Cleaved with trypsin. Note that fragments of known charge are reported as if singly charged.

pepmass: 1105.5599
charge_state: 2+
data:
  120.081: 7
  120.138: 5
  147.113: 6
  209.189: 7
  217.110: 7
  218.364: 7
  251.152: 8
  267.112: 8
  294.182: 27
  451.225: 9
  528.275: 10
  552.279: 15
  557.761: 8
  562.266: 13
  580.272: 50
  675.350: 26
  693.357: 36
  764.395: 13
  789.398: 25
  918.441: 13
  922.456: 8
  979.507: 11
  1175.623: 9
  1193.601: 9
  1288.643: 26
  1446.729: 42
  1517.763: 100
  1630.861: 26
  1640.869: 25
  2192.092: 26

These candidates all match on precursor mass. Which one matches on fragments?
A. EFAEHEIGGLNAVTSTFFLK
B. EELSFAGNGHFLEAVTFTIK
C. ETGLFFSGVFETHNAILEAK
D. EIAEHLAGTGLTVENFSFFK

Candidate D.

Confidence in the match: 99%
Peak annotations:
120.08 → imm(F)
147.11 → y(1)+
251.15 → int. HL
294.18 → y(2)+
528.28 → y(4)+
552.28 → a(5)+
562.27 → b(5)-H2O+
580.27 → b(5)+
675.35 → y(5)+
693.36 → b(6)+
764.40 → b(7)+
789.40 → y(6)+
918.44 → y(7)+
922.46 → b(9)+
1175.62 → b(12)-H2O+
1193.60 → b(12)+
1288.64 → y(11)+
1446.73 → y(13)+
1517.76 → y(14)+
1630.86 → y(15)+